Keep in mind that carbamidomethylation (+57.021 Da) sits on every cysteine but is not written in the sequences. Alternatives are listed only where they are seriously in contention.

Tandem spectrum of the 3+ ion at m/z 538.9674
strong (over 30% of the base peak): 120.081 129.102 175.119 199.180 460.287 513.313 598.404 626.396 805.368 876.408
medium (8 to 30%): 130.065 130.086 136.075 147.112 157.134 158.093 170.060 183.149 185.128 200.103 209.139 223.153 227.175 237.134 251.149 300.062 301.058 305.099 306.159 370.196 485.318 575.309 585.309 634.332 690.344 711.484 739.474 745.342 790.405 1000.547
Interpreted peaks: y1 175.119 | y4 460.287 | y5 575.309 | y6 690.344 | y7 805.368 | y8 876.408 | b5 513.313 | b6 626.396 | b7 739.474 | y1-NH3 158.093 | a5 485.318 | a6 598.404 | a7 711.484
Possible sequences:
1. AR(me)GTILIADDDTAIR [high, 85%]
2. none of these [very low, 15%]
Modifications: methylation on R2 | Formula: C68H119N21O24 | Error: +4.1 ppm | Share of listed intensity explained: 45% | Bonds covered: 8 of 14 | Measured neutral mass: 1613.880 Da

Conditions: The sample is from Hyphomicrobium sp. MC8b. Sample conditions: strain: MC8b; material: cells; medium: mineral minimal medium; time: exponential phase; genome: PRJEB40967. Protease used: trypsin. MS used: Q Exactive HF.